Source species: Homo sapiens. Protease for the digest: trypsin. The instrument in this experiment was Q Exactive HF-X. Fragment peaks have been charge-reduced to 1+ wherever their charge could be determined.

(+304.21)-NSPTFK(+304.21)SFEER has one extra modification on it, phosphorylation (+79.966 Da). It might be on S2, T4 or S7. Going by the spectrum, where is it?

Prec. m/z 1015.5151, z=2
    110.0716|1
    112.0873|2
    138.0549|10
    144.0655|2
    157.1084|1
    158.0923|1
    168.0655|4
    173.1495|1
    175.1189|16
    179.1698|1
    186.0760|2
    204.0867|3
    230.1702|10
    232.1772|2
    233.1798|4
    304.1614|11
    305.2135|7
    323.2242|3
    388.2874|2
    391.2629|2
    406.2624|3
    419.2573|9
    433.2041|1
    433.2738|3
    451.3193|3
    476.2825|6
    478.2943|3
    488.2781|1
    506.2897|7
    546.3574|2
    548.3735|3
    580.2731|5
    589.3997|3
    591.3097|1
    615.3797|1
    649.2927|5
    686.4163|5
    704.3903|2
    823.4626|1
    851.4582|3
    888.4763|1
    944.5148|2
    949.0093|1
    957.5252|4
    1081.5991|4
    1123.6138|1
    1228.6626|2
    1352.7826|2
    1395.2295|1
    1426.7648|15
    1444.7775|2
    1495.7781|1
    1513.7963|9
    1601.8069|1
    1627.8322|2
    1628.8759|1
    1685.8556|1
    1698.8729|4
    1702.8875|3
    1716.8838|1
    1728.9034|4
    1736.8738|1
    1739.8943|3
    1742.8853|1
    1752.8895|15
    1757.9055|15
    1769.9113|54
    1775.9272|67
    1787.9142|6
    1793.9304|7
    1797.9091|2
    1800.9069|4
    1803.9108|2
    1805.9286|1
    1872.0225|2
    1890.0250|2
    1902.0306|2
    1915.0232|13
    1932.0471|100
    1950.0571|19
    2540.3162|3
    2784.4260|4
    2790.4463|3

Position of the modification: S7. Written out: (+304.21)-NSPTFK(+304.21)S(+79.97)FEER. For b4 at 704.3903 and b5 at 851.4582, S7 gives a match and placement on T4 gives none. Agreement with b2 at 506.2897, b4 at 704.3903 and b5 at 851.4582 is found for S7 but not for S2.

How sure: almost certain
Identified fragments: 175.1189 y1, 304.1614 y2, 433.2041 y3, 580.2731 y4, 419.2573 b1, 506.2897 b2, 704.3903 b4, 851.4582 b5, 157.1084 y1-H2O, 158.0923 y1-NH3, 649.2927 y5-H3PO4, 1081.5991 y6-H3PO4, 1228.6626 y7-H3PO4, 1426.7648 y9-H3PO4, 1513.7963 y10-H3PO4, 488.2781 b2-H2O, 1352.7826 b7-H3PO4, 391.2629 a1, 478.2943 a2, 823.4626 a5, 112.0873 Imm-R-NH3, 305.2135 tag ion